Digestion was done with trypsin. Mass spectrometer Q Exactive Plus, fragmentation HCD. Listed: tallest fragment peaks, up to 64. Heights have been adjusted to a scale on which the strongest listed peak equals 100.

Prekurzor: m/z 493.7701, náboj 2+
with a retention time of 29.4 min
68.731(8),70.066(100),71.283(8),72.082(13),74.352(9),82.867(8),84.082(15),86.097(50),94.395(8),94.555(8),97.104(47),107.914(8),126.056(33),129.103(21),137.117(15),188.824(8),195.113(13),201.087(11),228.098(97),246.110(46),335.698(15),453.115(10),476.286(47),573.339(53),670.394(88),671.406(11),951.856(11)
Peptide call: SSAAPPPPPR(+10.01) [85%]; other [15%]
Chemical formula: C37[13C]6H69N9[15N]4O13; Theoretical neutral mass: 985.5220 Da; Precursor error: +3.6 ppm; Explained intensity: 60%; Order not fixed by the main ion series: S1-A3, P7-R10
Ions assigned:
70.07	imm. P
195.11	int. PP
228.10	b3-H2O
246.11	b3
335.70	y6++
476.29	y4
573.34	y5
670.39	y6